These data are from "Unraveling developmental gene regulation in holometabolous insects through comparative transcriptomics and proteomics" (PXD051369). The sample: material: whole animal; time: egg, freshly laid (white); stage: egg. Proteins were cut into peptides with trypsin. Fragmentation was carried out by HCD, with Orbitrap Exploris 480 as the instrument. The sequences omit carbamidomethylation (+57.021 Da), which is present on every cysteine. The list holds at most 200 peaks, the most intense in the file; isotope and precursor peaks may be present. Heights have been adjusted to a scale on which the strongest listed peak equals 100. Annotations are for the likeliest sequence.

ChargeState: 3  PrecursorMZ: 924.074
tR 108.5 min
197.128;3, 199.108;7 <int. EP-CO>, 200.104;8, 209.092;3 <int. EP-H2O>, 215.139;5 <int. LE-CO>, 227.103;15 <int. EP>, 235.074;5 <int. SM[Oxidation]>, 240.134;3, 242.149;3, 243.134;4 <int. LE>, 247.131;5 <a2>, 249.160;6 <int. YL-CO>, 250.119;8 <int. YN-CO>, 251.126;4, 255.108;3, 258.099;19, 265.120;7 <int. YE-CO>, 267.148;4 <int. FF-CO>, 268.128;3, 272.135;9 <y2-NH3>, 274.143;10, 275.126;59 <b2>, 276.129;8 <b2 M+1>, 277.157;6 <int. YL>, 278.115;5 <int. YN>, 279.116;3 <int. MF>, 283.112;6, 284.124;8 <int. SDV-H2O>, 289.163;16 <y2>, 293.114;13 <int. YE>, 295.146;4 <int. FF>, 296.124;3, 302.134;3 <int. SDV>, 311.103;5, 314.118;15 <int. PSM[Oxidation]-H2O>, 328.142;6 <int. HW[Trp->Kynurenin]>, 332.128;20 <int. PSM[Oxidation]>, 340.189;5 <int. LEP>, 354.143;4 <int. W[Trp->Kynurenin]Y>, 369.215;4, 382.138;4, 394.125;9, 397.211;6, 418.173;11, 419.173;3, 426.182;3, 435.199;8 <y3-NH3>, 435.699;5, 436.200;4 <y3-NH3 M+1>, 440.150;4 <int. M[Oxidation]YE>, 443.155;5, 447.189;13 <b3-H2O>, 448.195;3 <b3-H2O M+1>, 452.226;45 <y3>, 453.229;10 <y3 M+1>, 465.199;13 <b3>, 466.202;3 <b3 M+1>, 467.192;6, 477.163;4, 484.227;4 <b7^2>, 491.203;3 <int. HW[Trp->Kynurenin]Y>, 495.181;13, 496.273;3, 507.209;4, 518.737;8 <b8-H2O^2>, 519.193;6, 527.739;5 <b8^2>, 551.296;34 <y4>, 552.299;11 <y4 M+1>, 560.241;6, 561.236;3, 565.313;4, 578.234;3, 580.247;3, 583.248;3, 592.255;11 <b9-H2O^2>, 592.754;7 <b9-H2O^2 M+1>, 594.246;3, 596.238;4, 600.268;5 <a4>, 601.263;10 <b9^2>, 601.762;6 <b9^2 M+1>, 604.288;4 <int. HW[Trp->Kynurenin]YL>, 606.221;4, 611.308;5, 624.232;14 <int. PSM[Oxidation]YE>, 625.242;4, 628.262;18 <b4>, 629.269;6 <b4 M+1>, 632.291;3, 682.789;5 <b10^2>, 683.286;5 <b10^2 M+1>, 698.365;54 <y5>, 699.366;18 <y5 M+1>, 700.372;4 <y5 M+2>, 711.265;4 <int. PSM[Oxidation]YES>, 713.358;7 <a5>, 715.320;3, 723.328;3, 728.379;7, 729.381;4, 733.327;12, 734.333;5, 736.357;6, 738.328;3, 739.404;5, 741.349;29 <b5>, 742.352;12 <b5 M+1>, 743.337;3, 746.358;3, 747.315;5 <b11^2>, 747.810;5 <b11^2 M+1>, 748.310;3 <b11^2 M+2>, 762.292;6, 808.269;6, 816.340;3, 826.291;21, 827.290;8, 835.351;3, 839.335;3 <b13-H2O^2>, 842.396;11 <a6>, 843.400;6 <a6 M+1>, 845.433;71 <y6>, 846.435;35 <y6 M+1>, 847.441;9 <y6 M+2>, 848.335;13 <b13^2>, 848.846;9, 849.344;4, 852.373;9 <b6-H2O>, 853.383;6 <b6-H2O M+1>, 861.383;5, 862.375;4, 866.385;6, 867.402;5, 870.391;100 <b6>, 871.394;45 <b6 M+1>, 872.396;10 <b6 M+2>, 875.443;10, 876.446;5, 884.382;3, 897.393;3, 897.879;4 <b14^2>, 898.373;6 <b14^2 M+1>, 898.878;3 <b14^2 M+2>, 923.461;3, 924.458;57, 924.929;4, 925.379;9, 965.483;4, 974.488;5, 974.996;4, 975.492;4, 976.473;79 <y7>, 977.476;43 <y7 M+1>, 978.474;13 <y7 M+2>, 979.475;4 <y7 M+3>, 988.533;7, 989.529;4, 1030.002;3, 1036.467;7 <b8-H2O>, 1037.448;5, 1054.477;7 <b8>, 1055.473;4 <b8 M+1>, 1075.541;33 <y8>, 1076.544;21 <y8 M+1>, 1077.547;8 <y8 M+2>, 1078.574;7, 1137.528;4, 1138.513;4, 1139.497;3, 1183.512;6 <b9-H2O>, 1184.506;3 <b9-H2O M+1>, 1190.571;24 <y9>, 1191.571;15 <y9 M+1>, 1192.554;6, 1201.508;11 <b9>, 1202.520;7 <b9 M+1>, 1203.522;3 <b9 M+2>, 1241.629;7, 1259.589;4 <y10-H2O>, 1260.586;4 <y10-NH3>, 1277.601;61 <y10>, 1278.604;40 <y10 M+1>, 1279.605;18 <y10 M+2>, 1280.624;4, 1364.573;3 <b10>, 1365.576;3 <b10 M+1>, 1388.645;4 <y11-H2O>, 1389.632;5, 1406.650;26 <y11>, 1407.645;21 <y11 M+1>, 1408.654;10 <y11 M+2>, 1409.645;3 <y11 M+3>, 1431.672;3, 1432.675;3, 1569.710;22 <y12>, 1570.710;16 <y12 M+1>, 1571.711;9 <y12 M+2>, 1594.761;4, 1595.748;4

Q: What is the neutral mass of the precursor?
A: Evaluating 3 × (m/z − 1.00728) gives 2769.200 Da.

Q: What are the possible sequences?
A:
1) HHW[Trp->Kynurenin]YLEPSM[Oxidation]YESDVMFFVYNR	0.90

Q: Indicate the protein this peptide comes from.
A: Low molecular mass lipoprotein PBMHP-6 (P09334), residues 195 to 215; it is shared, with other genes numbering 1.